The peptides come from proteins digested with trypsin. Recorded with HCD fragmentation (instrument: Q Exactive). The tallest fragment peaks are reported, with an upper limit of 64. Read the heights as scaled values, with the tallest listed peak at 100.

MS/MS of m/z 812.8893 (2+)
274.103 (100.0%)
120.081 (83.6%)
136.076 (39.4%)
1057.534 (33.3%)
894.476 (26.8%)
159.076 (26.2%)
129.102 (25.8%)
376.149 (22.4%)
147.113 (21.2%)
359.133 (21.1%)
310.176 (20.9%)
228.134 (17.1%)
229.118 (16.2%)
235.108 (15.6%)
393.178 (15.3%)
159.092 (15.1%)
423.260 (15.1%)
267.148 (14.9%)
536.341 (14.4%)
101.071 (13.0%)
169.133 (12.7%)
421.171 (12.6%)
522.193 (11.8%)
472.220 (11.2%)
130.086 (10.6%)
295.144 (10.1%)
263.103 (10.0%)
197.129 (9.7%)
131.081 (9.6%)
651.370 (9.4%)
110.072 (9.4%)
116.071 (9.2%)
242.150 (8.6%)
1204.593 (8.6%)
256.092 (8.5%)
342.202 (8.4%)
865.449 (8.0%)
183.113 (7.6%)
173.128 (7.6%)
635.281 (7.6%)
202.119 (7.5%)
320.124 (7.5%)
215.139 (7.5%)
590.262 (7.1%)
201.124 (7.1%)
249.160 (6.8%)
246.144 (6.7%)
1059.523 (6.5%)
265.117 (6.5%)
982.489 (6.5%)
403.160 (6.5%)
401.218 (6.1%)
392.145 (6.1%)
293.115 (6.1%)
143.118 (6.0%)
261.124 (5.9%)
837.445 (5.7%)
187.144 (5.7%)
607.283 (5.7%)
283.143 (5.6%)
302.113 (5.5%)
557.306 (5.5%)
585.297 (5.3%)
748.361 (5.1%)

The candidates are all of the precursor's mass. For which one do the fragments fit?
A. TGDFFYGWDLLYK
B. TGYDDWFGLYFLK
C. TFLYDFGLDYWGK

A. Series b and y, matched ions: 12 for A, 2 for B and 1 for C.

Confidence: near certain
Assigned peaks:
b3	274.103
imm(F)	120.081
imm(Y)	136.076
y8	1057.534
y7	894.476
b2	159.076
y1-H2O	129.102
y1	147.113
internal GWD	359.133
y2	310.176
internal DL	229.118
internal DF-CO	235.108
a4	393.178
imm(W)	159.092
y3	423.260
internal FF-CO	267.148
y4	536.341
b4	421.171
internal GWDL	472.220
y1-NH3	130.086
internal FF	295.144
internal DF	263.103
a2	131.081
y5	651.370
y9	1204.593
b3-H2O	256.092
internal DLL	342.202
internal GDF	320.124
internal DL-CO	201.124
b4-H2O	403.160
y6	837.445
internal WD	302.113